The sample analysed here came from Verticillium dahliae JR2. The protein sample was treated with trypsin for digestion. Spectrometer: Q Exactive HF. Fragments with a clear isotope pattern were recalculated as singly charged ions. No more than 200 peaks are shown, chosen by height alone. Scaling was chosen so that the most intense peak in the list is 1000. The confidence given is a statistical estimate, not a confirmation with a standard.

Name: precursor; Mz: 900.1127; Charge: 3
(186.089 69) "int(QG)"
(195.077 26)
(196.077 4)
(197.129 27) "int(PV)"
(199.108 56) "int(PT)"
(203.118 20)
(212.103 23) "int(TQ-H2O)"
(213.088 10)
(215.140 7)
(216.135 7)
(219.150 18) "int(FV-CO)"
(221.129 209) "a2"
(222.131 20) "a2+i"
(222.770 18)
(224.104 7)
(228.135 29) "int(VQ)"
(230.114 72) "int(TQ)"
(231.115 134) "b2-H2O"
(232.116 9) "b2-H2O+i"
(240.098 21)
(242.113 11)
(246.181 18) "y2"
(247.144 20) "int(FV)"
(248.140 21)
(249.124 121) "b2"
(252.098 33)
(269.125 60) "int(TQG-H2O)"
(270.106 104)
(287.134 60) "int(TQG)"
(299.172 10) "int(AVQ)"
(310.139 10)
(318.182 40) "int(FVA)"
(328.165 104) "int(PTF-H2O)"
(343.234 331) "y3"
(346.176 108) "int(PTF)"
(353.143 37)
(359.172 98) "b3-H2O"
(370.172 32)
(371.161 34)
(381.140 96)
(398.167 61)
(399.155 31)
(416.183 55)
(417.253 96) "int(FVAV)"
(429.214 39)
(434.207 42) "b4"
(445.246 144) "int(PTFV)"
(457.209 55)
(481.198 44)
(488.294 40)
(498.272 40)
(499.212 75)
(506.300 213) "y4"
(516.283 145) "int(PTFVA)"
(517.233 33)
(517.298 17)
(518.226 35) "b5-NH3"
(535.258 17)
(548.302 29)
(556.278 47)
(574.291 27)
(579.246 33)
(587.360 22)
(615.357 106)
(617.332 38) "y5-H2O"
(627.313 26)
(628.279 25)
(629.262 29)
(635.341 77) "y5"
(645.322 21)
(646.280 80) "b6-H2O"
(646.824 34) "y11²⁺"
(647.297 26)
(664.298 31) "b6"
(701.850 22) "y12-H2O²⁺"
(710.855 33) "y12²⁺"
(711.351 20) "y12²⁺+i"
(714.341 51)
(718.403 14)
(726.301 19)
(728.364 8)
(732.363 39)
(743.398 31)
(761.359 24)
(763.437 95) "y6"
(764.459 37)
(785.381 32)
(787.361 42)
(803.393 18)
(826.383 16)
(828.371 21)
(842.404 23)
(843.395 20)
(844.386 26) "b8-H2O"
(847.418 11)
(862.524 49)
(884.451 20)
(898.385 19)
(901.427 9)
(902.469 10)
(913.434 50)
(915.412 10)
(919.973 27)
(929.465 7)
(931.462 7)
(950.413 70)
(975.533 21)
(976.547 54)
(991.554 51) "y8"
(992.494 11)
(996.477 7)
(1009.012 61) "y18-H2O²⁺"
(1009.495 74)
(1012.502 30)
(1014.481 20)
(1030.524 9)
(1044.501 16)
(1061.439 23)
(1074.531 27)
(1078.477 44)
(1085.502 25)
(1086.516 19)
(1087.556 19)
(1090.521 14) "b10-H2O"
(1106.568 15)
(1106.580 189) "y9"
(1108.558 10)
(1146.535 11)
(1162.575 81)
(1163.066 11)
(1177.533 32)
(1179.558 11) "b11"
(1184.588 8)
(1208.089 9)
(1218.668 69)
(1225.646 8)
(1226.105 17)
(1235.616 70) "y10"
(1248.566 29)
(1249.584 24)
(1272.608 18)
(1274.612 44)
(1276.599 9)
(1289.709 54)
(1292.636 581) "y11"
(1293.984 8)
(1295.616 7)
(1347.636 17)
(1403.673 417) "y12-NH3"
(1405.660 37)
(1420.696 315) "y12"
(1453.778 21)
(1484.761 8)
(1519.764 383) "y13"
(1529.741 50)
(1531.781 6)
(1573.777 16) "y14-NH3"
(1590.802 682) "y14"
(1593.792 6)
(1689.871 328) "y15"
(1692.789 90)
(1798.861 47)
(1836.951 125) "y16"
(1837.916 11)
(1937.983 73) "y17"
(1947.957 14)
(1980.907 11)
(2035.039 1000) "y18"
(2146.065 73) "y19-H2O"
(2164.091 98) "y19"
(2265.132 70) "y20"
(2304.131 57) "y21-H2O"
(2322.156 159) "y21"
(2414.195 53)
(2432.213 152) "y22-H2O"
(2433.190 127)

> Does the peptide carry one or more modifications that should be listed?
No modification to report.

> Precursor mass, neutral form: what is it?
Neutral mass = 3 × (m/z − 1.00728) = 2697.316 Da.

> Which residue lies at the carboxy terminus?
Lysine, i.e. K.

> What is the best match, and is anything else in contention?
{"FTQGTEPTFVAVQGEDEVKEYPVK": 0.99}

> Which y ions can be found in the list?
y2, y3, y4, y5, y6, y8, y9, y10, y11, y12, y13, y14, y15, y16, y17, y18, y19, y20 and y21.

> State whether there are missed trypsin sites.
The missed-cleavage count is 1, with no cut after K19.

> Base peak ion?
Ion: y18. m/z: 2035.039. Corresponds to the last 18 residues (PTFVAVQGEDEVKEYPVK), charge 1+.